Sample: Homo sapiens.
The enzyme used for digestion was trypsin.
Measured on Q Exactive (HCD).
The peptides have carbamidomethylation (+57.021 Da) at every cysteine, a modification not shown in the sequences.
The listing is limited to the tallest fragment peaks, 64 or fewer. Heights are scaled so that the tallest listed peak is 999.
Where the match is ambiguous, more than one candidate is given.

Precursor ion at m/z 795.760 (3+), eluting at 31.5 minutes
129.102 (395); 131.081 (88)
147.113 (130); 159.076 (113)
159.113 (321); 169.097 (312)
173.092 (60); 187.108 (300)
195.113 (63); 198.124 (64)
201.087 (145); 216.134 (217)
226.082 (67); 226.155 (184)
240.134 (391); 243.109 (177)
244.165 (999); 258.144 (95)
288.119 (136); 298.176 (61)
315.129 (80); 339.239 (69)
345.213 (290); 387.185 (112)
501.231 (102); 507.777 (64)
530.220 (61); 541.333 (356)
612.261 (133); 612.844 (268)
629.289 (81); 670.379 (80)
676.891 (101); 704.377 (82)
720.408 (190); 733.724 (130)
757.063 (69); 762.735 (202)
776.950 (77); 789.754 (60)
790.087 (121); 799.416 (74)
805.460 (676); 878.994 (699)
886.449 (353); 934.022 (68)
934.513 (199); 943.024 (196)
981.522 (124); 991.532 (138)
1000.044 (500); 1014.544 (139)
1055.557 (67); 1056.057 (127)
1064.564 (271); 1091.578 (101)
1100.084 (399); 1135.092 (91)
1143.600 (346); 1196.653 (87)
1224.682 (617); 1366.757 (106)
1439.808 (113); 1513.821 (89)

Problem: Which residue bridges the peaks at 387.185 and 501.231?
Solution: The spacing of 114.046 matches asparagine (N), whose residue mass is 114.043.

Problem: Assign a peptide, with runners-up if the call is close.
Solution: {"VSAENQFGISKPLKSEEPVTPK": "99%"}

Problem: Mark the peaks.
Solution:
129.10	y1-H2O
131.08	internal SA-CO
147.11	y1
159.08	internal SA
159.11	a2
169.10	b2-H2O
173.09	internal AE-CO
187.11	b2
198.12	internal SK-H2O
201.09	internal AE
216.13	internal SK
226.16	y2-H2O
240.13	b3-H2O
243.11	internal NQ
244.17	y2
258.14	b3
288.12	internal SAE
298.18	internal PVT
315.13	internal AEN
339.24	internal KPL
345.21	y3
387.19	b4
501.23	b5
507.78	y9^2
541.33	y5
612.26	b6-NH3
612.84	y11^2
629.29	b6
670.38	y6
676.89	y12^2
720.41	y13^2
733.72	y20^3
762.74	y21^3
776.95	y14^2
789.75	precursor-H2O^3
790.09	precursor-NH3^3
799.42	y7
805.46	y15^2
878.99	y16^2
886.45	y8
934.02	y17-H2O^2
934.51	y17-NH3^2
943.02	y17^2
991.53	y18-NH3^2
1000.04	y18^2
1014.54	y9
1055.56	y19-H2O^2
1056.06	y19-NH3^2
1064.56	y19^2
1091.58	y20-NH3^2
1100.08	y20^2
1135.09	y21-NH3^2
1143.60	y21^2
1224.68	y11
1439.81	y13